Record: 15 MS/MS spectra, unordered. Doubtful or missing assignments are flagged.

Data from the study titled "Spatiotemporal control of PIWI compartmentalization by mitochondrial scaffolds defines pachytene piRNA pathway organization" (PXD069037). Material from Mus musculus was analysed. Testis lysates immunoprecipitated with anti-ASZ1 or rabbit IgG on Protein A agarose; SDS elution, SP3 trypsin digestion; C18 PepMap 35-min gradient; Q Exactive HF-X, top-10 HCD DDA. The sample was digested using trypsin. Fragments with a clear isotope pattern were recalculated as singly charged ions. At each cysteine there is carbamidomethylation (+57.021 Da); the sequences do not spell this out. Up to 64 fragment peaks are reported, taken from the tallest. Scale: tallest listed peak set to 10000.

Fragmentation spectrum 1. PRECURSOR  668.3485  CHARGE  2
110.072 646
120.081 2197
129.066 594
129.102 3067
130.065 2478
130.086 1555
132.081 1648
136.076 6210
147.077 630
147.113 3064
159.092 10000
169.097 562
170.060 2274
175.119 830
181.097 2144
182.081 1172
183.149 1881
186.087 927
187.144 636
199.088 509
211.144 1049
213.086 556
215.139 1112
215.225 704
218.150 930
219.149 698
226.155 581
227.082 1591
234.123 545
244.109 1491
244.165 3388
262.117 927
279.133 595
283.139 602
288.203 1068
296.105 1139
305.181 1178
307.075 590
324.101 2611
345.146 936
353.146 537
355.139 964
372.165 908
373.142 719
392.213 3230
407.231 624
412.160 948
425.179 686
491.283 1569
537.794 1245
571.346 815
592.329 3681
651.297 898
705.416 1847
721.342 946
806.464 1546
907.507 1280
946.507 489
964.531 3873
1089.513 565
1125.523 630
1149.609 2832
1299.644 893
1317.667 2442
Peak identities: 147.113: y1 | 218.150: y2 | 305.181: y3 | 392.213: y4 | 491.283: y5 | 592.329: y6 | 705.416: y7 | 806.464: y8 | 907.507: y9 | 964.531: y10 | 1149.609: y12 | 244.109: b2 | 372.165: b3 | 129.102: y1-H2O | 130.086: y1-NH3 | 537.794: y11-H2O²⁺ | 355.139: b3-NH3 | 412.160: b4-NH3 | 186.087: int GQ | 187.144: int TL-CO | 215.139: int TL | 159.092: W immonium
What it could be:
* WGQGTTLTVSSAK (prob. 50%)
* WGQGTTITVSSAK (prob. 50%)
The sequence fits with Ile and with Leu.

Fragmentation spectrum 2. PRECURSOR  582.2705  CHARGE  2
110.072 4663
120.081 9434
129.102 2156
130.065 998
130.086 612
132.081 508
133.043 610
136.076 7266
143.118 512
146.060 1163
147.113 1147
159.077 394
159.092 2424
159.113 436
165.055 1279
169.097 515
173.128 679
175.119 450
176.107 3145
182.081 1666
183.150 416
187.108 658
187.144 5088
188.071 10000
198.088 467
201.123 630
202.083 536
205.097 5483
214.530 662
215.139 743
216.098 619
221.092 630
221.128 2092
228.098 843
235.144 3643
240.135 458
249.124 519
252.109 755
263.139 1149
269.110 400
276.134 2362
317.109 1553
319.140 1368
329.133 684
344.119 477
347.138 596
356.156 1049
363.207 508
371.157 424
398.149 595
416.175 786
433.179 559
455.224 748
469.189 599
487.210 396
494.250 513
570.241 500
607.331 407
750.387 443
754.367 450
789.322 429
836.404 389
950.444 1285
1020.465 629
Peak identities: 205.097: y1 | 276.134: y2 | 159.077: b2 | 789.322: b8 | 356.156: b4-H2O | 455.224: b5-H2O | 159.092: W immonium
What it could be:
* ASQSVSNDVAW (prob. 70%)

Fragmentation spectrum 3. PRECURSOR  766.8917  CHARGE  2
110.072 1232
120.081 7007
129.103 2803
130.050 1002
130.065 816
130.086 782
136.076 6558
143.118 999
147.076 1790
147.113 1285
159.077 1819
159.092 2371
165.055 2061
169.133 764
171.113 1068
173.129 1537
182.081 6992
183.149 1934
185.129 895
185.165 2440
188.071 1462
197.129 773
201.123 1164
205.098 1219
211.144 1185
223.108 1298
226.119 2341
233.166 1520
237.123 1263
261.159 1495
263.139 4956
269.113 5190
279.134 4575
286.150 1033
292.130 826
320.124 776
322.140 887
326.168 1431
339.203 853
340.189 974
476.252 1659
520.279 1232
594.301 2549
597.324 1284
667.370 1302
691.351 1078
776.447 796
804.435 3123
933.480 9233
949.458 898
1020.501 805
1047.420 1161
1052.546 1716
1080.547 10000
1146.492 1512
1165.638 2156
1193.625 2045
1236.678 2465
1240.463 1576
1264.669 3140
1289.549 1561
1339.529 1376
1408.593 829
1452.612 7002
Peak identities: 182.081: y1 | 269.113: y2 | 286.150: b2 | 594.301: b5 | 691.351: b6 | 804.435: b7 | 933.480: b8 | 1080.547: b9 | 1193.625: b10 | 597.324: b10²⁺ | 1264.669: b11 | 322.140: y3-H2O | 1052.546: a9 | 1165.638: a10 | 1236.678: a11 | 159.077: int AS | 183.149: int PI-CO | 185.129: int LA | 211.144: int PI | 233.166: int FL-CO | 261.159: int FL | 340.189: int PIE | 120.081: F immonium | 136.076: Y immonium
What it could be:
* ERPPNPIEFLASY (prob. 98%)
Bond coverage: 9 of 12 | Specificity: one end was not made by the enzyme

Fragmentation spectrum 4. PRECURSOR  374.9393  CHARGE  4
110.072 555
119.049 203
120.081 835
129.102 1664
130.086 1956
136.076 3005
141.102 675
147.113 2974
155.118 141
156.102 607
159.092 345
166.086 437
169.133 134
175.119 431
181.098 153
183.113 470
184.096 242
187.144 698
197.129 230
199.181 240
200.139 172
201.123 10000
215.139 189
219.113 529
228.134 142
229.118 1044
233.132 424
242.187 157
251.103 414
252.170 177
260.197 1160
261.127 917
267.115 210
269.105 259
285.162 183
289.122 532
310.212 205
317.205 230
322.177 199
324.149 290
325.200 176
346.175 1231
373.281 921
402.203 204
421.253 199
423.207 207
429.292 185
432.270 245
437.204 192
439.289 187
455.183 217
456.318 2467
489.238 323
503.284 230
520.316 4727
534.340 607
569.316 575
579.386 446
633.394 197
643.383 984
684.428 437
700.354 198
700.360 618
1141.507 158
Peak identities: 147.113: y1 | 569.316: y4 | 285.162: y4²⁺ | 700.360: y5 | 1141.507: y8 | 228.134: b2 | 129.102: y1-H2O | 130.086: y1-NH3 | 200.139: a2 | 455.183: int MHW | 110.072: H immonium | 136.076: Y immonium | 159.092: W immonium
What it could be:
* NIKDYYMHWVK (prob. 99%)
Bond coverage: 5 of 10 | Specificity: one end was not made by the enzyme

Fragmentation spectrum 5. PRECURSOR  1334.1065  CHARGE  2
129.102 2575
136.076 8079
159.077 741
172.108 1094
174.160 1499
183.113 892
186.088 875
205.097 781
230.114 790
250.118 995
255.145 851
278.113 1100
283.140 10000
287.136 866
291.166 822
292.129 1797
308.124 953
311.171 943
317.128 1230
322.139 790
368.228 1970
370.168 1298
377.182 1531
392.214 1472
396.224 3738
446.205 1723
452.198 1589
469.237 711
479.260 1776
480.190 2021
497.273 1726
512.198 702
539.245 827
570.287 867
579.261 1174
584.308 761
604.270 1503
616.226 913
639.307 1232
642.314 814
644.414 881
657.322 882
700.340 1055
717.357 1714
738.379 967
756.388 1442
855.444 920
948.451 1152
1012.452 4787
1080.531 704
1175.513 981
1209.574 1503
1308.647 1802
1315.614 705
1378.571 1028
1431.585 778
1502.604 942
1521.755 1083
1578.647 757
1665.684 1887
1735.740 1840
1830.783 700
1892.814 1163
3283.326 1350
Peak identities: 639.307: b6 | 1892.814: b17 | 129.102: y1-H2O | 756.388: y7-H2O | 1175.513: y21-NH3²⁺ | 159.077: a2
What it could be:
* ADIHTTDSFSTLTVENCNRNDAGK selected as M+1 (prob. 45%)
* ADIHTTDSFSTLTVENCNRN(+0.98)DAGK (prob. 5%)
The 1 Da shift has two readings: isotope or deamidation.

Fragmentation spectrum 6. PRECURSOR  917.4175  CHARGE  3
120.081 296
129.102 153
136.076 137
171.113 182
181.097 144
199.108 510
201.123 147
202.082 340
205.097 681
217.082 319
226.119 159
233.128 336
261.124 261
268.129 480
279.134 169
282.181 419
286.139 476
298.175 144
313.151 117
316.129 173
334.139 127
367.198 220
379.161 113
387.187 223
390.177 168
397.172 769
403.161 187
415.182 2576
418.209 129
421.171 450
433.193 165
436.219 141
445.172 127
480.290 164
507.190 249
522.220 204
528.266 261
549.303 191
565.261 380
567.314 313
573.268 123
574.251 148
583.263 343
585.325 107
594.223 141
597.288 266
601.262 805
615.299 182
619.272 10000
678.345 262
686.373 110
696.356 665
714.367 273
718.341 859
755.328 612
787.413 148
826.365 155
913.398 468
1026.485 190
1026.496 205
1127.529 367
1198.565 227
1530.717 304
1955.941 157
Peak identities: 390.177: y3 | 755.328: y6 | 826.365: y7 | 913.398: y8 | 1026.485: y9 | 1127.529: y10 | 1198.565: y11 | 1530.717: y14 | 1955.941: y18 | 202.082: b2 | 445.172: b4-NH3 | 120.081: F immonium | 136.076: Y immonium
What it could be:
* SNPYMDSPQSIGFQATISAPHMHAY (prob. 90%)
Bond coverage: 10 of 24 | Specificity: one end was not made by the enzyme

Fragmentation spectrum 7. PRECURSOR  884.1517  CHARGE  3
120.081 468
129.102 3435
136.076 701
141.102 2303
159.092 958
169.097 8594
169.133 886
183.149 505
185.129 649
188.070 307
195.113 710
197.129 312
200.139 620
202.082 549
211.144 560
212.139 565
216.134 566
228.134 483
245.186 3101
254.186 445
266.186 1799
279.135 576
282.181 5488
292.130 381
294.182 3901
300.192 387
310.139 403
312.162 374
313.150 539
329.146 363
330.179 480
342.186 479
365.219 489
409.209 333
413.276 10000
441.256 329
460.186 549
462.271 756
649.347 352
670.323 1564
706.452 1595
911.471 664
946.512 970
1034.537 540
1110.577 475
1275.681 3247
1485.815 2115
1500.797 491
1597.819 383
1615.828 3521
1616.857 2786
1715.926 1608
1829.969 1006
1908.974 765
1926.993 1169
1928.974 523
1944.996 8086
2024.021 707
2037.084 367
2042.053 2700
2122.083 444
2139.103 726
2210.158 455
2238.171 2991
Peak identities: 245.186: y2 | 413.276: y4 | 706.452: y7 | 202.082: b2 | 330.179: b3 | 911.471: b9 | 1275.681: b13 | 1485.815: b15 | 1616.857: b16 | 1715.926: b17 | 1829.969: b18 | 1944.996: b19 | 2042.053: b20 | 2139.103: b21 | 2238.171: b22 | 313.150: b3-NH3 | 1926.993: b19-H2O | 2122.083: b21-NH3 | 1110.577: b22-H2O²⁺ | 141.102: int PA-CO | 169.097: int PA | 169.133: int VP-CO | 183.149: int PI-CO | 185.129: int AL | 195.113: int PP | 197.129: int VP | 211.144: int PI | 216.134: int SK | 282.181: int PAL | 294.182: int PPV | 310.139: int DPP | 329.146: int VND | 342.186: int PIM | 365.219: int PPAV | 409.209: int DPPV | 441.256: int VPIM | 460.186: int MVND | 462.271: int PPAVP | 670.323: int PIMVND
What it could be:
* NSKPEAGARPPAVPIMVNDPPVPALL (prob. 99%)
Bond coverage: 13 of 25 | Specificity: one end was not made by the enzyme

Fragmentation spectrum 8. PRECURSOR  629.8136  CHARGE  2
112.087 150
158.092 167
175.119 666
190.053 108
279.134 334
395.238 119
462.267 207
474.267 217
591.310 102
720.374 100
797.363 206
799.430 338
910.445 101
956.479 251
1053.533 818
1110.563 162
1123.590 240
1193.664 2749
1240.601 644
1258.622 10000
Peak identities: 175.119: y1 | 462.267: y4 | 591.310: y5 | 797.363: b7 | 910.445: b8 | 158.092: y1-NH3 | 956.479: y8-NH3 | 1053.533: y9-NH3 | 1110.563: y10-NH3 | 1258.622: precursor | 112.087: R-NH3 immonium
What it could be:
* MGPPREELSSR (prob. 90%)
Bond coverage: 4 of 10 | Specificity: one end was not made by the enzyme

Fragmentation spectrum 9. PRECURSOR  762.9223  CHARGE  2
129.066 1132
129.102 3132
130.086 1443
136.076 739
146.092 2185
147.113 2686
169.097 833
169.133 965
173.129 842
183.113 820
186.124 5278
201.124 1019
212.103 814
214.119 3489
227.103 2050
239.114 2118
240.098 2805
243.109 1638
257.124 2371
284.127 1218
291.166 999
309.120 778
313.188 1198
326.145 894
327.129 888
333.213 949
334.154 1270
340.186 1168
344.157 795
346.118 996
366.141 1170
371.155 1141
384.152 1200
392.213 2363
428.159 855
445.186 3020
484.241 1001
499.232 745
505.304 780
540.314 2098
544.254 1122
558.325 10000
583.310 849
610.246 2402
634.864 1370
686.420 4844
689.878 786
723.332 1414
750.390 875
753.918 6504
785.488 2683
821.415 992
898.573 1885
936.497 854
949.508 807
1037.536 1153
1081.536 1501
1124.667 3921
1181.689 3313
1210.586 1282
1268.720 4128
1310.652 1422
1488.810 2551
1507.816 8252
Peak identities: 147.113: y1 | 333.213: y3 | 558.325: y6 | 686.420: y7 | 785.488: y8 | 898.573: y9 | 1124.667: y11 | 1181.689: y12 | 1268.720: y13 | 634.864: y13²⁺ | 257.124: b2 | 344.157: b3 | 129.102: y1-H2O | 130.086: y1-NH3 | 540.314: y6-H2O | 505.304: y10-H2O²⁺ | 239.114: b2-H2O | 240.098: b2-NH3 | 326.145: b3-H2O | 327.129: b3-NH3 | 384.152: b4-NH3 | 610.246: b6-NH3 | 723.332: b7-NH3 | 821.415: b8-H2O | 949.508: b9-H2O | 753.918: precursor-H2O²⁺ | 129.066: int GA | 227.103: int PE | 340.186: int PEL | 371.155: int SGPE
What it could be:
* QQSGPELVKPGASVK (prob. 99%)
Bond coverage: 9 of 14 | Specificity: one end was not made by the enzyme

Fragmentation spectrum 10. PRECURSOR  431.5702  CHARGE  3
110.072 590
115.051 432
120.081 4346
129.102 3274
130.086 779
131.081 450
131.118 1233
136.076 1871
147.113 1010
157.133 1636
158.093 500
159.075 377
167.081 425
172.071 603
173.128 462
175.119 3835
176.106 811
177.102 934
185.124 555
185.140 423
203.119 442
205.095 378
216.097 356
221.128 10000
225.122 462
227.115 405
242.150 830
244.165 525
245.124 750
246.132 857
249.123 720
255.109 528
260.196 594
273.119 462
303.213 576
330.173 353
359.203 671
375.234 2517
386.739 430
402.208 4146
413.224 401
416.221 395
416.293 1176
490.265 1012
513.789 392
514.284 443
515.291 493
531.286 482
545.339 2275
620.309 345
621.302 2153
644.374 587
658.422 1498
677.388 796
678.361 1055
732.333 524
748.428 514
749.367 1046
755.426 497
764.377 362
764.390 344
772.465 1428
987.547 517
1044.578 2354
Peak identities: 175.119: y1 | 303.213: y2 | 416.293: y3 | 545.339: y4 | 658.422: y5 | 772.465: y6 | 386.739: y6²⁺ | 987.547: y9 | 1044.578: y10 | 249.123: b2 | 158.093: y1-NH3 | 513.789: y10-H2O²⁺ | 514.284: y10-NH3²⁺ | 221.128: a2 | 115.051: int GG | 131.081: int GT-CO | 159.075: int GT | 172.071: int GGG | 177.102: int FG-CO | 205.095: int FG | 216.097: int TN | 255.109: int GTN-H2O | 273.119: int GTN | 120.081: F immonium
What it could be:
* TFGGGTNLEIKR (prob. 75%)

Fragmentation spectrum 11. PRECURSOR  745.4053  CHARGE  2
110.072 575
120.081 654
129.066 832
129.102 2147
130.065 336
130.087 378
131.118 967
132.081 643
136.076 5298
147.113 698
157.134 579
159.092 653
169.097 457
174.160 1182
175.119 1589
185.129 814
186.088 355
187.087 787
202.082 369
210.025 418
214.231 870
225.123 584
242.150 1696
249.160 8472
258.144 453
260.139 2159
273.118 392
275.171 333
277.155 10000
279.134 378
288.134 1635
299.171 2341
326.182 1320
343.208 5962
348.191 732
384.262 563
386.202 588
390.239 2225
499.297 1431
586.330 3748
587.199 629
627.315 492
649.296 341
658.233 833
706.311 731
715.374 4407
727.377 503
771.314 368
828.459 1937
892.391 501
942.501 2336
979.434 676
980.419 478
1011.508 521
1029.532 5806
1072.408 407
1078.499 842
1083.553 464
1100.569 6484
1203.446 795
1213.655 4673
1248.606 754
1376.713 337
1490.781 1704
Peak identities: 175.119: y1 | 343.208: y3 | 499.297: y5 | 586.330: y6 | 715.374: y7 | 828.459: y8 | 942.501: y9 | 1029.532: y10 | 1100.569: y11 | 1213.655: y12 | 1376.713: y13 | 277.155: b2 | 390.239: b3 | 326.182: y3-NH3 | 1083.553: y11-NH3 | 249.160: a2 | 157.134: int LA-CO | 169.097: int PA | 185.129: int LA | 202.082: int SN | 273.118: int ASN | 348.191: int YLA | 386.202: int LASN | 136.076: Y immonium
What it could be:
* IYLASNLESGVPAR (prob. 99%)
Bond coverage: 11 of 13 | Specificity: one end was not made by the enzyme

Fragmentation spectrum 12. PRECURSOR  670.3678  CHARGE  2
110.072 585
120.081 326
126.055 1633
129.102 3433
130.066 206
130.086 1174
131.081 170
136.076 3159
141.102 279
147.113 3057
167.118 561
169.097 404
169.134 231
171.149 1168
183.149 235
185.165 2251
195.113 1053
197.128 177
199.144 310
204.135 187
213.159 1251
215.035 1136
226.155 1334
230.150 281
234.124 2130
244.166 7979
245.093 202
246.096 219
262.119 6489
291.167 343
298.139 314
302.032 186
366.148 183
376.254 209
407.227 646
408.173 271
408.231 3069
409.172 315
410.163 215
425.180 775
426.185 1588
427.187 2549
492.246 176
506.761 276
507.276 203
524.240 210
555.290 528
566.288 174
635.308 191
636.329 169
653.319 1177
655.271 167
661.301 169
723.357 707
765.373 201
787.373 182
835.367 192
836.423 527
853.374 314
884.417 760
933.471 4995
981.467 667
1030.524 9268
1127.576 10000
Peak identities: 147.113: y1 | 376.254: y3 | 836.423: y7 | 933.471: y8 | 1030.524: y9 | 1127.576: y10 | 213.159: b2 | 129.102: y1-H2O | 130.086: y1-NH3 | 506.761: y9-H2O²⁺ | 555.290: y10-H2O²⁺ | 185.165: a2 | 141.102: int PA-CO | 167.118: int PP-CO | 169.097: int PA | 195.113: int PP | 230.150: int TK | 298.139: int PAE | 492.246: int PPPAE | 655.271: int PPAEEM
What it could be:
* VLPPPAEEMTKK (prob. 99%)
Bond coverage: 6 of 11 | Specificity: one end was not made by the enzyme

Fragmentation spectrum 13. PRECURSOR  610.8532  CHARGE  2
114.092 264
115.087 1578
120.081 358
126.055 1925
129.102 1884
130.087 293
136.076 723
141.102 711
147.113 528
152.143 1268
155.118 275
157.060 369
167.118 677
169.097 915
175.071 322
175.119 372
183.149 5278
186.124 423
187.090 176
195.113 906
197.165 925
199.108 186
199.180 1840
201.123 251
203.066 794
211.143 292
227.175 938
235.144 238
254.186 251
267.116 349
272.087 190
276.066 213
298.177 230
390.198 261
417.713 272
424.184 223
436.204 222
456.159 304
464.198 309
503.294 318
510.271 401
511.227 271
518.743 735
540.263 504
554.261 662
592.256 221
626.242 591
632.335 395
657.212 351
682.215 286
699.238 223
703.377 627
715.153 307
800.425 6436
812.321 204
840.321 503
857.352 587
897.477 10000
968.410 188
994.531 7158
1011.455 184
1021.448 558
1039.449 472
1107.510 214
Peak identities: 175.119: y1 | 503.294: y4 | 632.335: y5 | 703.377: y6 | 800.425: y7 | 897.477: y8 | 994.531: y9 | 227.175: b2 | 199.180: a2 | 141.102: int PA-CO | 167.118: int PP-CO | 169.097: int PA | 183.149: int LP-CO | 195.113: int PP | 201.123: int LS | 211.143: int LP
What it could be:
* ILPPPAEQLSR (prob. 99%)
Bond coverage: 7 of 10 | Specificity: one end was not made by the enzyme

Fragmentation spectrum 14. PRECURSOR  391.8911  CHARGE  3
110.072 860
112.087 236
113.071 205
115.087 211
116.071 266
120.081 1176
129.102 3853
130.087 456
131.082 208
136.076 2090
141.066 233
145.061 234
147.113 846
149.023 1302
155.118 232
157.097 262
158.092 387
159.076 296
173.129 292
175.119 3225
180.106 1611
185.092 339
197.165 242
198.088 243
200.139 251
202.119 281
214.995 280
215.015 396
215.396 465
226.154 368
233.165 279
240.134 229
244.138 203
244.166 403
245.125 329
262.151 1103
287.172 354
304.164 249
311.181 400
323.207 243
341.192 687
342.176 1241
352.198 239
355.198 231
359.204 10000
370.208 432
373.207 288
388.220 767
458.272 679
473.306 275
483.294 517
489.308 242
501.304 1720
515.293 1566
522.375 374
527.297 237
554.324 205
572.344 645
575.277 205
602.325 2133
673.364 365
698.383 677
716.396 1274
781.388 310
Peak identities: 175.119: y1 | 262.151: y2 | 359.204: y3 | 180.106: y3²⁺ | 458.272: y4 | 515.293: y5 | 602.325: y6 | 673.364: y7 | 200.139: b2 | 287.172: b3 | 388.220: b4 | 501.304: b5 | 572.344: b6 | 716.396: b8 | 158.092: y1-NH3 | 244.138: y2-H2O | 245.125: y2-NH3 | 341.192: y3-H2O | 342.176: y3-NH3 | 370.208: b4-H2O | 483.294: b5-H2O | 554.324: b6-H2O | 698.383: b8-H2O | 473.306: a5 | 129.102: int GV-CO | 131.082: int AS-CO | 141.066: int AS-H2O | 145.061: int SG | 157.097: int GV | 159.076: int AS | 185.092: int PS | 373.207: int ASTL | 112.087: R-NH3 immonium
What it could be:
* KASTLASGVPSR (prob. 99%)
Bond coverage: 10 of 11 | Specificity: one end was not made by the enzyme

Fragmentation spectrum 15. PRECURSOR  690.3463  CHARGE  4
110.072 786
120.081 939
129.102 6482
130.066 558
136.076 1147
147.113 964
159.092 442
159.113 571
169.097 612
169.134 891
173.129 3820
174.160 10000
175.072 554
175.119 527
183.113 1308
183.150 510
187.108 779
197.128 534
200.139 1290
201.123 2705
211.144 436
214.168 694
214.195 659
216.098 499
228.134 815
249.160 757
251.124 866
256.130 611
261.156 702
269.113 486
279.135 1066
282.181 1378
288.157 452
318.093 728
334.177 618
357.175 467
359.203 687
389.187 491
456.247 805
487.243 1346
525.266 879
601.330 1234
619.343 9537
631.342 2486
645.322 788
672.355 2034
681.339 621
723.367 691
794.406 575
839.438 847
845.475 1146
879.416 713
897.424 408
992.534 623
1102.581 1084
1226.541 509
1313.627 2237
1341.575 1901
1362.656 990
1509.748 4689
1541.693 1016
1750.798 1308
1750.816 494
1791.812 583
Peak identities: 147.113: y1 | 631.342: y6 | 839.438: y8 | 1313.627: y12 | 1509.748: y14 | 201.123: b2 | 288.157: b3 | 129.102: y1-H2O | 183.113: b2-H2O | 357.175: b4-H2O | 456.247: b5-H2O | 173.129: a2 | 110.072: H immonium
What it could be:
* SLSSVVSVTSSSQPVTCNVAHPATNTK (prob. 90%)
Bond coverage: 7 of 26 | Specificity: one end was not made by the enzyme